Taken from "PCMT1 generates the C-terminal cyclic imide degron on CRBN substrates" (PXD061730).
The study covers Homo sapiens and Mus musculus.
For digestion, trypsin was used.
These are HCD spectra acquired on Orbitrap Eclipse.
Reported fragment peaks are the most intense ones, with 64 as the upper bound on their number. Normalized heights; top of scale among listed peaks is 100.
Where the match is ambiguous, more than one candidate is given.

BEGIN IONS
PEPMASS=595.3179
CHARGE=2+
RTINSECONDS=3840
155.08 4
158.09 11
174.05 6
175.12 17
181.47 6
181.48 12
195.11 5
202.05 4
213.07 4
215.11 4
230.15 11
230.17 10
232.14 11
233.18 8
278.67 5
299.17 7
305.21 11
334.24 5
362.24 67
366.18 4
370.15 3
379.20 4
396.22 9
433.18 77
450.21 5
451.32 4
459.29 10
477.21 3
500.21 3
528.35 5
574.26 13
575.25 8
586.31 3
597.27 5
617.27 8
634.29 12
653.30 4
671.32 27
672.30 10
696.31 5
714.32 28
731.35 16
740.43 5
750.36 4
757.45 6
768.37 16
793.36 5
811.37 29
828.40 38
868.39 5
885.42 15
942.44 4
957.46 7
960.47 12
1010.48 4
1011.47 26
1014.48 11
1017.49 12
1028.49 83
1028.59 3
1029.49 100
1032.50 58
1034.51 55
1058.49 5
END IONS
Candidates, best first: {"[+304.2071]-GPPPSW[+31.9898]GR": "fairly confident"}
Intensity explained: 39% | Bonds covered: 6 of 7
Fragment assignments:
y_1+: 175.12
y_2+: 232.14
y_3+: 450.21
y_5+: 634.29
y_6+: 731.35
y_6++: 366.18
y_7+: 828.40
b_1+: 362.24
b_2+: 459.29
b_5+: 740.43
y_1-NH3+: 158.09
y_2-NH3+: 215.11
y_3-NH3+: 433.18
y_5-NH3+: 617.27
y_6-NH3+: 714.32
y_7-NH3+: 811.37
a_1+: 334.24
a_3+: 528.35
prec-H2O++: 586.31
int(PPPS): 379.20
int(PPSW[+31.9898]): 500.21
int(PPPSW[+31.9898]): 597.27
cleaved tag: 305.21